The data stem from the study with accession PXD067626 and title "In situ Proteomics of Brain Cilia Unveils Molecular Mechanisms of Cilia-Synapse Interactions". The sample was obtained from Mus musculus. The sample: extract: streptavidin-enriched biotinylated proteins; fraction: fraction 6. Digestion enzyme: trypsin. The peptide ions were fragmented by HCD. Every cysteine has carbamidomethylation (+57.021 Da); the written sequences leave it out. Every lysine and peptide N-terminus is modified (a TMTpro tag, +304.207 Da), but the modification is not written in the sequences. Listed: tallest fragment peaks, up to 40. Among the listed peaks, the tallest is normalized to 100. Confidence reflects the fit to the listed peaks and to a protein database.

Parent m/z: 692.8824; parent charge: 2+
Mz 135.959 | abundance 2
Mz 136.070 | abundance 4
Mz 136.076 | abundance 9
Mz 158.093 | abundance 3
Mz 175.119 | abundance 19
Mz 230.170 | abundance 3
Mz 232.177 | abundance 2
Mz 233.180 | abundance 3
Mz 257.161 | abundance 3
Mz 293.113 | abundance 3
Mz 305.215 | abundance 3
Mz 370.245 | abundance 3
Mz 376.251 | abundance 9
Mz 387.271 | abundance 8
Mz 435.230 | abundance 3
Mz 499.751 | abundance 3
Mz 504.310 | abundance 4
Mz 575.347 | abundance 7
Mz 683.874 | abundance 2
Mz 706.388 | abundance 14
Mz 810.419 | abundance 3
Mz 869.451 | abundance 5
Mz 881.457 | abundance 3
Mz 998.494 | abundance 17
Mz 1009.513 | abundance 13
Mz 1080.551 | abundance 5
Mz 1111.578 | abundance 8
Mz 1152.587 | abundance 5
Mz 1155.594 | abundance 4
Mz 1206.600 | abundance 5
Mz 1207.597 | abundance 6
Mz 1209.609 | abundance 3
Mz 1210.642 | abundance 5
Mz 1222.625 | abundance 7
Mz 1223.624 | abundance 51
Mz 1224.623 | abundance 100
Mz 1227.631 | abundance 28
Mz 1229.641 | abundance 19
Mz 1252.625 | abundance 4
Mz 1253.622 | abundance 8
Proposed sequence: AGAAMYELVR 99%
Modified residues: only the fixed ones
Molecular formula: C55[13C]7H102N14[15N]2O17S
Cleavages seen: 8 of 9
Source protein: V-type proton ATPase catalytic subunit A (Atp6v1a, P50516)
Residues: 35-44
Observed mass: 1383.750 Da
Specificity: one end was not made by the enzyme
Residues the ladder does not order: G2-A3
Fragment assignments: 175.119 (y1); 387.271 (y3); 810.419 (y6); 881.457 (y7); 1009.513 (y9); 376.251 (b1); 504.310 (b3); 575.347 (b4); 706.388 (b5); 869.451 (b6); 998.494 (b7); 1111.578 (b8); 1210.642 (b9); 158.093 (y1-NH3); 257.161 (y2-NH3); 370.245 (y3-NH3); 683.874 (parent-H2O++); 136.076 (Y immonium); 305.215 (whole tag)